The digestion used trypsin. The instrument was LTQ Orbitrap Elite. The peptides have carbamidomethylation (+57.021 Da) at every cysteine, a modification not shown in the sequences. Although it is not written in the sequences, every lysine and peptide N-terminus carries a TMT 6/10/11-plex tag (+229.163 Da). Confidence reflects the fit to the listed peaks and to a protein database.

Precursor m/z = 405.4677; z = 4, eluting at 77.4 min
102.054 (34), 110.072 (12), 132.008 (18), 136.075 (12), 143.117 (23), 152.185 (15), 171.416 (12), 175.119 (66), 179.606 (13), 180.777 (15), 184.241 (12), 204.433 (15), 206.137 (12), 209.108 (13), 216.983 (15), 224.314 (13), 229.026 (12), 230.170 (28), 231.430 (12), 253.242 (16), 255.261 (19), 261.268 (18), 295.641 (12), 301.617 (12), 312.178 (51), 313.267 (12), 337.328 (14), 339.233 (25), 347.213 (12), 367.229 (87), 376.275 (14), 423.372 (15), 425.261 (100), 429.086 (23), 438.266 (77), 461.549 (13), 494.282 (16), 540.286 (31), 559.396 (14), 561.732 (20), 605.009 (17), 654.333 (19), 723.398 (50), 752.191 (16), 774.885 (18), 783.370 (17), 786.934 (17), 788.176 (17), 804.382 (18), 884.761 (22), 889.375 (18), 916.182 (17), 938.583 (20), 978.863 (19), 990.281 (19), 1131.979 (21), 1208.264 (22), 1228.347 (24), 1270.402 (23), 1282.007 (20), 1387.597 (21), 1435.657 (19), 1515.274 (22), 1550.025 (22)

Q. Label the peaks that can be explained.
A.
| m/z | ion |
|---|---|
| 175.119 | y1 |
| 312.178 | y2 |
| 425.261 | y3 |
| 540.286 | y4 |
| 654.333 | y5 |
| 783.370 | y6 |
| 367.229 | b1 |
| 438.266 | b2 |
| 723.398 | b5 |
| 339.233 | a1 |
| 102.054 | Imm-E |
| 110.072 | Imm-H |
| 230.170 | intact tag |

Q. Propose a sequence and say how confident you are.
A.
1. HALDGLENN[Deamidated]LHR (prob. 98%)

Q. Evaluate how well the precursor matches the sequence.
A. -0.6 ppm, based on a calculated m/z of 405.4679.

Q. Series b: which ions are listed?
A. b1, b2 and b5.